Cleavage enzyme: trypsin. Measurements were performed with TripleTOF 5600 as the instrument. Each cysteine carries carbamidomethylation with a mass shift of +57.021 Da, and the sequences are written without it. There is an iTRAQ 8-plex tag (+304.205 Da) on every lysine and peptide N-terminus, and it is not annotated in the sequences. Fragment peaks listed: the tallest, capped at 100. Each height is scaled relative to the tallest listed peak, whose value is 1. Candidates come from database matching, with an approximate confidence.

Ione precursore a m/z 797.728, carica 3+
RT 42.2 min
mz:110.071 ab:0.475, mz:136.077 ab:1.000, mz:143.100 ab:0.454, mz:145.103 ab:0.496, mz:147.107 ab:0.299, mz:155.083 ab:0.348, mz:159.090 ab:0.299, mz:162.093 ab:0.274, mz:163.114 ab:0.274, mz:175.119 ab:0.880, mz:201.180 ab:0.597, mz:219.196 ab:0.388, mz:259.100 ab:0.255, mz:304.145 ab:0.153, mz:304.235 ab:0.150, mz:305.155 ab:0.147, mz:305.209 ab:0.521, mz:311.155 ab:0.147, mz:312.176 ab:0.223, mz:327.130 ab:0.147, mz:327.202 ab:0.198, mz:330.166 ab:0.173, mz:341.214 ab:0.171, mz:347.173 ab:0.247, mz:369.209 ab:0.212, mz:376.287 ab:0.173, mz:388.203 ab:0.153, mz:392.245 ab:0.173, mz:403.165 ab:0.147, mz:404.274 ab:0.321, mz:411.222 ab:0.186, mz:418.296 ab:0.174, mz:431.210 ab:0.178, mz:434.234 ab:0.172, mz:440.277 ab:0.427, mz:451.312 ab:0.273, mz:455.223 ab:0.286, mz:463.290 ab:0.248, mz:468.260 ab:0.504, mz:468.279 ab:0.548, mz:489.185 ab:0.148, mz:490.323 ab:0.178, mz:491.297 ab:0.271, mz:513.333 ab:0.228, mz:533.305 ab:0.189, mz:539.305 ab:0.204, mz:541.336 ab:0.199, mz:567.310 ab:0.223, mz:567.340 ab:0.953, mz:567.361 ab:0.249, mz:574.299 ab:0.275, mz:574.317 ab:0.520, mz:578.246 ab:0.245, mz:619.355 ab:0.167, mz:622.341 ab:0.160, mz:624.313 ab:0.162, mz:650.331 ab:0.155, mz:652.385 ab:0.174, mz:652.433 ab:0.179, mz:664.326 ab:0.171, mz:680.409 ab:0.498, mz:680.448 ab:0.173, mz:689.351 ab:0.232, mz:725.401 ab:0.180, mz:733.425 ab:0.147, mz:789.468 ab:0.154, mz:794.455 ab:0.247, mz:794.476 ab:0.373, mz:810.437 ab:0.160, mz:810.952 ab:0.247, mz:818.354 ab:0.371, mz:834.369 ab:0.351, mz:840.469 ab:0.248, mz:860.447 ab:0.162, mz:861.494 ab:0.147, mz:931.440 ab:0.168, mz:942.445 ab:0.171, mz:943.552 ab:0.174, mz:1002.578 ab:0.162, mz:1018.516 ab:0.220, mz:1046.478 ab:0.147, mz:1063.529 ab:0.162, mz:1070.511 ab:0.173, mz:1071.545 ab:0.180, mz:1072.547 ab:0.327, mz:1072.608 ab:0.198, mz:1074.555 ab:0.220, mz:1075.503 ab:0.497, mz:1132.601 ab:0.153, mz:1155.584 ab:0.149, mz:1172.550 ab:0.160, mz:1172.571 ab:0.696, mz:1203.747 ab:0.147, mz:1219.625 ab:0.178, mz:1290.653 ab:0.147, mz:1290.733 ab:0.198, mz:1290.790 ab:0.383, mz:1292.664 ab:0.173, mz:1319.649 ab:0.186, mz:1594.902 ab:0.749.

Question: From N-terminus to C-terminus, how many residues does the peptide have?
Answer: 17 residues in total.

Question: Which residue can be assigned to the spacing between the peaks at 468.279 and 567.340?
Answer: It works out to 99.061, which fits valine (V) (residue mass 99.068).

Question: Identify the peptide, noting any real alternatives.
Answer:
* YVINYDFPGSLEDYVHR | near certain

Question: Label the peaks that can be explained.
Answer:
- 136.077: Y immonium
- 567.340: b2
- 175.119: y1
- 1172.571: y10
- 468.279: b1
- 574.317: y4
- 1075.503: y9
- 110.071: H immonium
- 440.277: a1
- 794.476: b4
- 1072.547: b6
- 312.176: y2
- 327.202: VIN internal
- 1319.649: y11
- 652.433: a3
- 1219.625: b7
- 330.166: SLE internal

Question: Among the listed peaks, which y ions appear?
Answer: y1, y2, y4, y9, y10 and y11.